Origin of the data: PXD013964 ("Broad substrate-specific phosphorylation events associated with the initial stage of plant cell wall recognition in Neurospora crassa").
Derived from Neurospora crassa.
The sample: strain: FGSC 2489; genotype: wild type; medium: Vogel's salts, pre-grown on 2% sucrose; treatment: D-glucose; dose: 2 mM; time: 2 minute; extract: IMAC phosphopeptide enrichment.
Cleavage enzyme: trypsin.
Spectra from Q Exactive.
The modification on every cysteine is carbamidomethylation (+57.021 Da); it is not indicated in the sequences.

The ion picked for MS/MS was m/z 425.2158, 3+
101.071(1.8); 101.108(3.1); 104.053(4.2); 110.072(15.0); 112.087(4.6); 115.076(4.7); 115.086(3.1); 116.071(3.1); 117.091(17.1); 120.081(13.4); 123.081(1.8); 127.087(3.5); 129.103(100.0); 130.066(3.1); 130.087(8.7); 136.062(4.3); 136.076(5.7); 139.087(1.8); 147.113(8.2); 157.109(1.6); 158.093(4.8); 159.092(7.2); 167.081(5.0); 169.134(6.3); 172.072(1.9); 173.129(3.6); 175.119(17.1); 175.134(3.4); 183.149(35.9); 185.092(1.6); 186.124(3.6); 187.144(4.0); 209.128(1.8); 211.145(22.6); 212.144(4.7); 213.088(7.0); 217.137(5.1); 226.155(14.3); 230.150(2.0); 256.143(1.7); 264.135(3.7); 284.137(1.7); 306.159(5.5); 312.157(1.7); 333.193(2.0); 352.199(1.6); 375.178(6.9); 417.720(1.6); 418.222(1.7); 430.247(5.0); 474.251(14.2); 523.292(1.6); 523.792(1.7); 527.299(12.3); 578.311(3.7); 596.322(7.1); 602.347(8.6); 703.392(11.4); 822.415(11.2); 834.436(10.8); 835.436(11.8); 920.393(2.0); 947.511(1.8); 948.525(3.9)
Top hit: KPKPES(ph)PPWK - 98%
Elemental formula: C57H89N14O17P
Theoretical neutral mass: 1272.6268 Da
Error: -0.9 ppm
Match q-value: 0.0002
From protein: Helicase swr-1 (crf1-1, Q7S133)
Species: Neurospora crassa
Residues whose order the peaks leave open: K1-P2, P4-S6
Labelled peaks: 129.103 y1-H2O+, 226.155 b2+, 527.299 y4+, 822.415 y7-H3PO4+, 130.087 y1-NH3+, 147.113 y1+, 159.092 W immonium, 596.322 y5-H3PO4+, 430.247 y3+, 101.108 a1+, 333.193 y2+, 920.393 y7+, 209.128 b2-NH3+